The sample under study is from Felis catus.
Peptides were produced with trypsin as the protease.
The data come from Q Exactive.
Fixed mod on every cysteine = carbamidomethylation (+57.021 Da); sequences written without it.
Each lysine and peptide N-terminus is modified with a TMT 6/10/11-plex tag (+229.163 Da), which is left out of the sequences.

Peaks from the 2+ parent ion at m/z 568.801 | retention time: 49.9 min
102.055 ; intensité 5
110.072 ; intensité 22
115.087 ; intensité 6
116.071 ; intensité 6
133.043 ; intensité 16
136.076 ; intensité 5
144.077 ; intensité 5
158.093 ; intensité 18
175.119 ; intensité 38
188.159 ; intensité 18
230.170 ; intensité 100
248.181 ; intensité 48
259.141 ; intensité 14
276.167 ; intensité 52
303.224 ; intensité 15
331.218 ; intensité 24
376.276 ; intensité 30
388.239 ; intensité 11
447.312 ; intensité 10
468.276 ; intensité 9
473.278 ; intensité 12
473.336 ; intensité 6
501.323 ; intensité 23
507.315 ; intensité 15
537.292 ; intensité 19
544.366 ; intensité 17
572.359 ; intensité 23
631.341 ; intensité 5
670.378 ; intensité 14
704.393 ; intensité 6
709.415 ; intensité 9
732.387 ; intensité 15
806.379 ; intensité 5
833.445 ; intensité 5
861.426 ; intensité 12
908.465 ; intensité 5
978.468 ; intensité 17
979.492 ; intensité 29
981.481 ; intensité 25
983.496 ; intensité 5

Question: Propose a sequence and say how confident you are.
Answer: TGIACETR 99%

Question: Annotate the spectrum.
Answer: Imm-E = 102.055 | Imm-C(cam) = 133.043 | y1-NH3 = 158.093 | y1 = 175.119 | cleaved tag = 230.170 | y2-NH3 = 259.141 | y2 = 276.167 | a1 = 303.224 | b1 = 331.218 | b2 = 388.239 | a3 = 473.336 | b3 = 501.323 | a4 = 544.366 | b4 = 572.359 | a5 = 704.393 | b5 = 732.387 | y7 = 806.379 | b6 = 861.426

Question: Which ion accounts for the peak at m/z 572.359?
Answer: For m/z 572.359, the assignment is b4: the first 4 residues (TGIA), charge 1+.

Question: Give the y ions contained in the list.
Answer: y1, y2 and y7.

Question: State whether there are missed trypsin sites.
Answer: There are none.